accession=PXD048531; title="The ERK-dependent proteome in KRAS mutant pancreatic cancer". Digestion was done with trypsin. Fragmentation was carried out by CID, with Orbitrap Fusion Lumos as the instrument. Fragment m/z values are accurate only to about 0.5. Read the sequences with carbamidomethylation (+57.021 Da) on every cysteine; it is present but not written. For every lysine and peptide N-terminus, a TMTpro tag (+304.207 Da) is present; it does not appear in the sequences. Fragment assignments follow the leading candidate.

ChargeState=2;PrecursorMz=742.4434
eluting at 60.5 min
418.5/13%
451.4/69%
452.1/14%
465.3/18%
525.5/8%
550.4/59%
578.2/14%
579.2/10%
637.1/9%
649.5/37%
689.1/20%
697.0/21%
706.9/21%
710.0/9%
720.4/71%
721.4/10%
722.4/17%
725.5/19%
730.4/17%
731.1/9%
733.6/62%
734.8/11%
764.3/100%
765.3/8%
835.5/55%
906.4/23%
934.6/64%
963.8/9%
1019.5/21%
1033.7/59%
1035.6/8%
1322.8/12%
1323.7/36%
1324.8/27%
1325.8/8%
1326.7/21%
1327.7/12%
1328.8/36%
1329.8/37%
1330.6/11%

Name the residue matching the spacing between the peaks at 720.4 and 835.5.
That is a gap of 115.1, so it matches aspartate (D) (residue mass 115.0).

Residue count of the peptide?
8 residues in total.

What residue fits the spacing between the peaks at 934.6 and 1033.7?
The spacing comes out at 99.1. That corresponds to valine (V), residue mass 99.1.

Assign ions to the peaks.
[(451.4, "y1 +K"), (720.4, "y4 +AVV"), (835.5, "y5 +D"), (418.5, "y5²⁺"), (906.4, "y6 +A"), (1019.5, "y7 +L"), (465.3, "b1 +C"), (578.2, "b2 +L"), (764.3, "b4 +AD"), (934.6, "b6 +AV"), (1033.7, "b7 +V"), (550.4, "y2 or a2"), (649.5, "y3 or b3"), (733.6, "parent-H2O²⁺"), (721.4, "y4 13C"), (765.3, "b4 13C")]

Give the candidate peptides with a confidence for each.
CLADAVVK
How sure: confident, 99%
Close rivals: nothing close

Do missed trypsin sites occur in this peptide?
None present.